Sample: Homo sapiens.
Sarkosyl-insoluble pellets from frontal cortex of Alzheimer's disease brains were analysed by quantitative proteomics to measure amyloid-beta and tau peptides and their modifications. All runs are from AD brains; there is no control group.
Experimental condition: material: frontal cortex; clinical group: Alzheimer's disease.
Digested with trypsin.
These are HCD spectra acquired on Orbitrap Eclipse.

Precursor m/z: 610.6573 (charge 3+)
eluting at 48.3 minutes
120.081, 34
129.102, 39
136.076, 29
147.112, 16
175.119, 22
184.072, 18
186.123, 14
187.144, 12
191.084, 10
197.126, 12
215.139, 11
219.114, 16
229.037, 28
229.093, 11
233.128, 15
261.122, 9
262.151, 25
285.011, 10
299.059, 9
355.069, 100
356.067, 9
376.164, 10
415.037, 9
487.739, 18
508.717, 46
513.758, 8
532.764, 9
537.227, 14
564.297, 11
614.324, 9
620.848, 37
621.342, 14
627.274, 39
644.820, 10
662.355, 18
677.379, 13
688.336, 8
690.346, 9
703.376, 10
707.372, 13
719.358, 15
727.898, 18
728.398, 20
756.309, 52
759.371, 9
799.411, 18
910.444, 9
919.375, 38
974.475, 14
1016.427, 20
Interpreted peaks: 120.081 imm(F), 175.119 y_1, 229.093 b_2, 376.164 b_3, 564.297 y_10++, 620.848 y_11++, 662.355 y_6, 677.379 y_12++, 703.376 b_6, 707.372 b_13++, 727.898 y_13++, 728.398 y_13++ isotope, 799.411 y_7
Top candidate: NNFTILTNLHGTSNKR
Confidence: secure, 99%
Close rivals: none close
Formula: C78H128N26O25
Theoretical neutral mass: 1828.9544 Da
Explained intensity: 24%
Backbone bonds with an ion: 9 of 15
Protein: 3',5'-cyclic-AMP phosphodiesterase 4B (PDE4B, Q07343)
Taxon: Homo sapiens
Stretches of unproven order: T7-L9, G11-S13, N14-K15